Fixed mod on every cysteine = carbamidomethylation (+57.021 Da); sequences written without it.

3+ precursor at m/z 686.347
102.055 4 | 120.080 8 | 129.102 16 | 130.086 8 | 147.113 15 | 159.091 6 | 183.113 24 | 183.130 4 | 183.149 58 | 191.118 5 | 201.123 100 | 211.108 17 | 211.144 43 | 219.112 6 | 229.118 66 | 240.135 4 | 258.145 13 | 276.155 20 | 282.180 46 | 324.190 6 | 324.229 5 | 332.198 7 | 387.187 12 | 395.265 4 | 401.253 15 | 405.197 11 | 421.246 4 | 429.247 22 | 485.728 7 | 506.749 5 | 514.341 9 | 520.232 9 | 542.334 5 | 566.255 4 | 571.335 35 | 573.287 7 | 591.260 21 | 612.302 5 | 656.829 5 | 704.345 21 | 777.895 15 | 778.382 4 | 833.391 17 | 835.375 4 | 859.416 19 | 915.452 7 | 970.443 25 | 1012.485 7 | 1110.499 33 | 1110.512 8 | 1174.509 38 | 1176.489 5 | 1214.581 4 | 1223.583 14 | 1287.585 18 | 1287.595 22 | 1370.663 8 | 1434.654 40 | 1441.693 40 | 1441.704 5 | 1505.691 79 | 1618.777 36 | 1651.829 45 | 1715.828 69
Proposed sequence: EVLPLAFLGM(ox)HEIADEEK - 0.99
Mods: oxidation on M10
Formula: C92H145N21O30S
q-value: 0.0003
Order taken from the database: E1-V2, G9-M10, A14-D15
Fragment ions:
| m/z | ion |
|---|---|
| 201.123 | a2 |
| 1505.691 | y13 |
| 1715.828 | y15 |
| 229.118 | b2 |
| 183.149 | int. LP-CO |
| 282.180 | int. PLA |
| 1651.829 | y15-CH4SO |
| 211.144 | int. LP |
| 1434.654 | y12 |
| 1441.693 | y13-CH4SO |
| 1174.509 | y10 |
| 1618.777 | y14 |
| 1110.499 | y10-CH4SO |
| 970.443 | y8 |
| 429.247 | int. PLAF |
| 704.345 | y6 |
| 591.260 | y5 |
| 276.155 | y2 |
| 1287.585 | y11 |
| 833.391 | y7 |
| 211.108 | b2-H2O |
| 129.102 | y1-H2O |
| 147.113 | y1 |
| 1223.583 | y11-CH4SO |
| 258.145 | y2-H2O |
| 387.187 | y3-H2O |
| 405.197 | y3 |
| 120.080 | imm(F) |
| 1370.663 | y12-CH4SO |
| 130.086 | y1-NH3 |
| 485.728 | y8^2+ |
| 332.198 | int. LAF |
| 324.190 | b3-H2O |
| 219.112 | int. AF |
| 542.334 | int. PLAFL |
| 191.118 | int. AF-CO |
| 324.229 | int. LPL |
| 421.246 | b4-H2O |
| 102.055 | a1 |
| 395.265 | int. LPLA |

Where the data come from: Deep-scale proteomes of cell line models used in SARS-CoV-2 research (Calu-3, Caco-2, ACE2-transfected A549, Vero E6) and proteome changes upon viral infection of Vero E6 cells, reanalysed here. Proteins were cut into peptides with trypsin. The spectra were recorded on Orbitrap Fusion Lumos.